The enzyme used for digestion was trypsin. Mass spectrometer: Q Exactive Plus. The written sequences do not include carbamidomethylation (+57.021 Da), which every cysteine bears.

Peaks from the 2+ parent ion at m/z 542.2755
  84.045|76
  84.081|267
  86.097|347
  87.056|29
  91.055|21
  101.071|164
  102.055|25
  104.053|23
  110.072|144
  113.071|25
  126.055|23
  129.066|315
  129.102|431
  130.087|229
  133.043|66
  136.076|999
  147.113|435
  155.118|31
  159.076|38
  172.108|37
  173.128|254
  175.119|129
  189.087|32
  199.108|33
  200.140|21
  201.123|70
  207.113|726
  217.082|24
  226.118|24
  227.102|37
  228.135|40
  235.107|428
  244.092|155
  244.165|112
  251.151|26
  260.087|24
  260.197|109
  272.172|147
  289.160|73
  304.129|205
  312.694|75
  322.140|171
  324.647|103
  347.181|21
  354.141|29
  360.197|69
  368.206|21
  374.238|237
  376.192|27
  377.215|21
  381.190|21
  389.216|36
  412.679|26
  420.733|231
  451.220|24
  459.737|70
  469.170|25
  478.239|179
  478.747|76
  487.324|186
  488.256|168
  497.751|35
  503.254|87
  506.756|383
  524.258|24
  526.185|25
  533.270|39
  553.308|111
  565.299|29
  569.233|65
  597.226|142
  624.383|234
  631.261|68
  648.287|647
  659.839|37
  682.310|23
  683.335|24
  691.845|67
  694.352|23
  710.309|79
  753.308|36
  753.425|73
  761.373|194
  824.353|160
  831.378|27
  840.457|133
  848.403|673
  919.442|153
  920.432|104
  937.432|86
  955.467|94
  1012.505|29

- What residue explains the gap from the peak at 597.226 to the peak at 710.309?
  Difference 113.083, in line with leucine or isoleucine (L/I) (residue mass 113.084).

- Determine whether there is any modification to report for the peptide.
  No modification to report.

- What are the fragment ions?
  y1 +K = 147.113 | y2 +L = 260.197 | y3 +N = 374.238 | y4 +I = 487.324 | y5 +H = 624.383 | y5²⁺ = 312.694 | y6 +E = 753.425 | y6²⁺ = 377.215 | y7 +S = 840.457 | y7²⁺ = 420.733 | y9 +GD = 1012.505 | y9²⁺ = 506.756 | b2 +AG = 129.066 | b3 +D = 244.092 | b6 +SEH = 597.226 | b7 +I = 710.309 | b8 +N = 824.353 | b8²⁺ = 412.679 | b9 +L = 937.432 | y1-H2O = 129.102 | y1-NH3 = 130.087 | y6-H2O²⁺ = 368.206 | y9-H2O²⁺ = 497.751 | a2 = 101.071 | a6 = 569.233 | a7 = 682.310 | parent-H2O²⁺ = 533.270 | int(GDS) = 260.087 | int(SEH) = 354.141 | int(DSEH) = 469.170 | immonium E-H2O = 84.045 | immonium K-NH3 = 84.081 | immonium L/I = 86.097 | immonium N = 87.056 | immonium E = 102.055 | immonium H = 110.072

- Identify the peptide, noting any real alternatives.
    AGDSEHINLK (confidence 99%)
Probably mixed in: YASICQANR (2+, m/z 541.76): y1 = 175.119 | b2 = 235.107 | y2 = 289.160 | b3 = 322.140 | y3 = 360.197 | y4 = 488.256 | y5 = 648.287 | y6 = 761.373 | y7 = 848.403 | y8 = 919.442